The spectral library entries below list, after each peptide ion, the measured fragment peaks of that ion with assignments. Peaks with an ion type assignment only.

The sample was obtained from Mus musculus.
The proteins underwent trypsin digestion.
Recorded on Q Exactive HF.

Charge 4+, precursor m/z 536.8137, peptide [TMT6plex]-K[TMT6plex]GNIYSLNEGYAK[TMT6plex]
[
136.076=100 (imm. Y)
173.129=6 (int SL-CO)
201.123=4 (int SL)
226.082=6 (int NE-H2O)
230.170=45 (whole tag)
244.093=7 (int NE)
376.276=60 (y1+)
379.750=42 (b3++)
436.292=44 (b4++)
447.313=90 (y2+)
517.824=60 (b5++)
552.335=37 (b6-H2O++)
561.340=77 (b6++)
608.876=8 (b7-H2O++)
610.376=17 (y3+)
617.882=14 (b7++)
667.398=16 (y4+)
674.903=20 (b8++)
758.493=9 (b3+)
767.935=3 (b10++)
843.583=6 (a4+)
871.576=5 (b4+)
1034.639=3 (b5+)
1121.676=4 (b6+)
]
Confidence in the match: 99%

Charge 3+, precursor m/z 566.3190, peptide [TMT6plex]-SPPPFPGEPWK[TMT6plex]
[
120.081=15 (imm. F)
159.092=12 (imm. W)
230.170=85 (whole tag)
273.168=4 (y2-NH3++)
284.124=26 (int PGE)
289.208=7 (a1+)
317.202=47 (b1+)
330.208=10 (y3++)
342.181=11 (int PPF)
376.276=100 (y1+)
386.260=5 (a2+)
414.255=16 (b2+)
439.235=22 (int PPPF)
562.356=53 (y2+)
659.409=50 (y3+)
727.435=17 (a5+)
755.430=12 (b5+)
]
Confidence in the match: 99%

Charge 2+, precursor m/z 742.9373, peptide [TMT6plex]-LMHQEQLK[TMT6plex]
[
230.171=100 (whole tag)
258.109=2 (int QE)
266.125=6 (int HQ)
269.107=7 (int MH)
315.260=22 (a1+)
343.255=37 (b1+)
376.276=30 (y1+)
377.157=2 (int HQE-H2O)
386.167=2 (int QEQ)
395.168=2 (int HQE)
397.166=4 (int MHQ)
446.300=7 (a2+)
474.295=27 (b2+)
489.361=12 (y2+)
506.294=2 (y6++)
523.228=2 (int HQEQ)
583.360=9 (a3+)
600.393=3 (y3-NH3+)
611.354=15 (b3+)
617.420=11 (y3+)
711.421=3 (a4+)
728.451=3 (y4-H2O+)
739.414=11 (b4+)
746.462=14 (y4+)
840.459=3 (a5+)
856.510=2 (y5-H2O+)
857.496=6 (y5-NH3+)
868.456=8 (b5+)
874.521=12 (y5+)
968.518=2 (a6+)
996.514=7 (b6+)
1011.580=8 (y6+)
1109.599=2 (b7+)
1142.621=5 (y7+)
]
Confidence in the match: 99%

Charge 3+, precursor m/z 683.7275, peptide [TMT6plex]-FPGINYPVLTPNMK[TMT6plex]
[
120.081=40 (imm. F)
136.076=88 (imm. Y)
155.082=7 (int PG)
169.134=30 (int PV-CO)
197.129=26 (int PV)
199.108=4 (int TP)
212.103=14 (int PN)
215.139=6 (int LT)
228.135=5 (int IN)
230.170=100 (whole tag)
261.123=4 (int YP)
268.166=6 (int PGI)
310.213=5 (int PVL)
349.244=14 (a1+)
359.709=5 (y4++)
376.276=70 (y1+)
377.239=48 (b1+)
382.208=11 (int PGIN)
507.317=25 (y2+)
531.313=42 (b3+)
545.272=5 (int PGINY)
604.333=8 (y3-NH3+)
616.403=14 (a4+)
621.360=27 (y3+)
644.398=27 (b4+)
718.412=57 (y4+)
730.446=13 (a5+)
758.440=85 (b5+)
819.461=10 (y5+)
893.508=16 (a6+)
921.503=27 (b6+)
932.543=4 (y6+)
1117.624=5 (b8+)
]
Confidence in the match: 99%

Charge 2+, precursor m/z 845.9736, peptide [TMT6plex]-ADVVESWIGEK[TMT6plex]
[
159.092=11 (imm. W)
187.108=4 (int DV-CO)
215.103=5 (int DV)
230.170=100 (whole tag)
273.212=13 (a1+)
301.207=13 (b1+)
376.275=37 (y1+)
416.234=90 (b2+)
487.307=10 (a3+)
505.318=7 (y2+)
515.303=43 (b3+)
562.340=41 (y3+)
586.376=5 (a4+)
614.371=21 (b4+)
675.424=16 (y4+)
715.419=5 (a5+)
743.413=25 (b5+)
802.450=4 (a6+)
812.435=13 (b6-H2O+)
830.445=23 (b6+)
861.503=7 (y5+)
948.534=10 (y6+)
988.530=8 (a7+)
998.515=8 (b7-H2O+)
1016.525=6 (b7+)
1077.577=6 (y7+)
1129.609=5 (b8+)
1176.647=4 (y8+)
]
Confidence in the match: 99%

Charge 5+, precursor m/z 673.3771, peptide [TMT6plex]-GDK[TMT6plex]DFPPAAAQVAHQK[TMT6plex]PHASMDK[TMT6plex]
[
120.081=10 (imm. F)
200.103=4 (int AQ)
209.103=4 (int AH)
230.170=100 (whole tag)
235.119=9 (int PH)
266.150=7 (int PPA)
337.186=4 (int PPAA)
376.276=52 (y1+)
402.218=8 (b2+)
437.755=78 (b4++)
459.240=7 (y6++)
486.324=7 (int QK[TMT6plex])
491.302=11 (y2+)
511.290=69 (b5++)
536.282=4 (int PPAAAQ)
559.816=31 (b6++)
608.342=10 (b7++)
622.343=7 (y3+)
643.861=43 (b8++)
679.379=40 (b9++)
686.394=10 (y8++)
709.375=20 (y4+)
714.898=23 (b10++)
741.911=9 (y9-NH3++)
750.425=7 (y9++)
778.928=26 (b11++)
780.411=18 (y5+)
819.454=10 (b12-H2O++)
828.463=8 (b12++)
854.973=10 (b13-H2O++)
874.503=9 (b4+)
917.471=7 (y6+)
1014.523=25 (y7+)
1021.571=12 (b5+)
]
Confidence in the match: 99%